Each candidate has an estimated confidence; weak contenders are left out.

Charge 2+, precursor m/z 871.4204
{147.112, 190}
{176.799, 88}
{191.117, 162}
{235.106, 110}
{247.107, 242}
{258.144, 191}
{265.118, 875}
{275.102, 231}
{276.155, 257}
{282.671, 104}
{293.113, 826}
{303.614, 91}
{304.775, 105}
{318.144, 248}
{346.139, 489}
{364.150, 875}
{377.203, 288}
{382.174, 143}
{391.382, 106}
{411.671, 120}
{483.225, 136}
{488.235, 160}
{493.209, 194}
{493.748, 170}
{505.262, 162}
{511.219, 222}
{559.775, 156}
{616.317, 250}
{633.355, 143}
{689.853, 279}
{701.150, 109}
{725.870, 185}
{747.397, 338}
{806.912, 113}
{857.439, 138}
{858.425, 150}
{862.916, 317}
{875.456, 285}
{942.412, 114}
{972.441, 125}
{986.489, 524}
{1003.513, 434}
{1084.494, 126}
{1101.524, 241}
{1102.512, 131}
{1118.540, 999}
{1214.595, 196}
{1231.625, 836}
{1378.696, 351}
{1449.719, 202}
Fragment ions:
m/z 147.112: y1
m/z 276.155: y2
m/z 377.203: y3
m/z 505.262: y4
m/z 633.355: y5
m/z 747.397: y6
m/z 875.456: y7
m/z 1003.513: y8
m/z 1118.540: y9
m/z 559.775: y9(2+)
m/z 1231.625: y10
m/z 616.317: y10(2+)
m/z 1378.696: y11
m/z 689.853: y11(2+)
m/z 1449.719: y12
m/z 293.113: b2
m/z 364.150: b3
m/z 511.219: b4
m/z 258.144: y2-H2O
m/z 488.235: y4-NH3
m/z 857.439: y7-H2O
m/z 858.425: y7-NH3
m/z 986.489: y8-NH3
m/z 493.748: y8-NH3(2+)
m/z 1101.524: y9-NH3
m/z 1214.595: y10-NH3
m/z 275.102: b2-H2O
m/z 346.139: b3-H2O
m/z 493.209: b4-H2O
m/z 265.118: a2
m/z 483.225: a4
m/z 862.916: precursor-NH3(2+)
m/z 235.106: internal YA
m/z 382.174: internal YAF
Best candidate: EYAFLDQQNKQTEK
Reliability: 99%
Modified residues: none | Molecular formula: C76H116N20O27 | Monoisotopic mass: 1740.8319 Da | Precursor mass error: -3.2 ppm | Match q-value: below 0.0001 | Source protein: Anti-sigma K factor RskA C-terminal domain-containing protein (Fjoh_2946, A5FFQ0) | Location: 131-144

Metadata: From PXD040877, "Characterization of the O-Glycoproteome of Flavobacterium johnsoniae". The sample derives from Flavobacterium johnsoniae UW101. Sample details: strain: UW101; extract: SDS-PAGE gel bands, trypsin digest. The enzyme used for digestion was trypsin. Spectra were acquired on Orbitrap Fusion Lumos.